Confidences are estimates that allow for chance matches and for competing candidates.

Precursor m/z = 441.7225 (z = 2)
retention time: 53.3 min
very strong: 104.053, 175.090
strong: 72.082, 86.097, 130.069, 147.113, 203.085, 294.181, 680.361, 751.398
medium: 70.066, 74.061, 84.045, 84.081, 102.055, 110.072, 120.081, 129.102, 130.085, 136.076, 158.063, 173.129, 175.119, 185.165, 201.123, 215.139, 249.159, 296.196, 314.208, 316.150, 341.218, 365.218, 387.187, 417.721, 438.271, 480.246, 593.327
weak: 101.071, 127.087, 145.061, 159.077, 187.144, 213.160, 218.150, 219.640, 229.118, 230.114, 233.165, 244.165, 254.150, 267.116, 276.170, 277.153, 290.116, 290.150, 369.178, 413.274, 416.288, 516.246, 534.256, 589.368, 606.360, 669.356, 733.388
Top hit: MASLDAFK
Confidence: 99%
Modified residues: none; Monoisotopic mass: 881.4317 Da; Error: -1.4 ppm; Bonds covered: 7 of 7; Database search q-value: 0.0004; Neutral mass: 881.430 Da
Assigned peaks:
ion	m/z
M immonium	104.05
a2	175.09
L/I immonium	86.10
y6	680.36
y7	751.40
b2	203.09
y2	294.18
y1	147.11
F immonium	120.08
y3	365.22
y1-H2O	129.10
y4	480.25
int. ASLD	387.19
int. SLD	316.15
K-NH3 immonium	84.08
y5	593.33
y1-NH3	130.09
y7-H2O	733.39
y2-NH3	277.15
b3	290.12
int. AS	159.08
y2-H2O	276.17
int. LD	229.12
Likely interfering peptide: VTIVLESGSPPPK [z=3] - b2 201.12, y2 244.17, b3 314.21, y3 341.22, b4 413.27, y4 438.27, y7 669.36

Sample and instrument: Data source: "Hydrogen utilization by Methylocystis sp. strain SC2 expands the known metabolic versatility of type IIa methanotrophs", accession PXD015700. Source species: Methylocystis hydrogenophila. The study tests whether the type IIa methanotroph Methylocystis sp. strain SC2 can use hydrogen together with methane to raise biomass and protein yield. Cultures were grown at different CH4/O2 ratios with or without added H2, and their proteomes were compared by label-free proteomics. Sample details: strain: SC2; material: cells. Digest: trypsin. Instrument of acquisition: Q Exactive.